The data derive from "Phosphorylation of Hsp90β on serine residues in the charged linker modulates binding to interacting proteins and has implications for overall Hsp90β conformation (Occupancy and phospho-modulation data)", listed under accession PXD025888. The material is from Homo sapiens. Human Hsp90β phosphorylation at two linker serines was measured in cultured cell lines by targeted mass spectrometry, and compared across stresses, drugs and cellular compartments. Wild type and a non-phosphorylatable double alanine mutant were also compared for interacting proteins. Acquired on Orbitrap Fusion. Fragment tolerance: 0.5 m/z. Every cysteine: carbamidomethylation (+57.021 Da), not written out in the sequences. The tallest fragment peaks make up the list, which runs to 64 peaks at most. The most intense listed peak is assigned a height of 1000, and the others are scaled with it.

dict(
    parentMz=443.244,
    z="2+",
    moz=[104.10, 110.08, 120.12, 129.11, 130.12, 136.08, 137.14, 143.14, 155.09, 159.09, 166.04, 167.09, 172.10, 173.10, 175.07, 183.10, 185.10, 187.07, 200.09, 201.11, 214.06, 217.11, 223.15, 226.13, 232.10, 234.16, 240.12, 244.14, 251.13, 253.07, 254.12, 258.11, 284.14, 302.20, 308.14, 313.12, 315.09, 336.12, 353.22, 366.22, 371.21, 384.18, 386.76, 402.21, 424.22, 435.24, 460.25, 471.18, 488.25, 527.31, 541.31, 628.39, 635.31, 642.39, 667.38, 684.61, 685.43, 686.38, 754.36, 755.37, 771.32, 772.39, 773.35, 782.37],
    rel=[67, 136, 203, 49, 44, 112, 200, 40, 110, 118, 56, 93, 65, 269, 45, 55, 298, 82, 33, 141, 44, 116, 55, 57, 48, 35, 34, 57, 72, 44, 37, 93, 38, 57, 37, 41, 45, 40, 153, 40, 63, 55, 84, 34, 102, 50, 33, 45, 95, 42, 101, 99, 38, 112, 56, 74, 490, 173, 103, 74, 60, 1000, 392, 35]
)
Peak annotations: y1 +R[Label:13C(6)15N(4)] (185.10), y2 +W (371.21), y4 +VA (541.31), y5 +S (628.39), y6 +G (685.43), y7 +S (772.39), y7 2+ (386.76), b2 +IS (201.11), b3 +G (258.11), y1-H2O (167.09), y2-H2O (353.22), y3-H2O (424.22), y6-H2O (667.38), y7-H2O (754.36), b2-H2O (183.10), b3-H2O (240.12), a2 (173.10), immonium W (159.09), y6 iso1 (686.38), y7 iso1 (773.35)
Peptide matches:
  ISGSVAWR[Label:13C(6)15N(4)] | firm
Molecular formula: C33[13C]6H62N8[15N]4O11
Calculated monoisotopic mass: 884.4744 Da
Explained intensity: 58%
Backbone bonds with an ion: 6 of 7
Protein match: Peptide-N(4)-(N-acetyl-beta-glucosaminyl)asparagine amidase (NGLY1, Q96IV0)
Measured neutral mass: 884.473 Da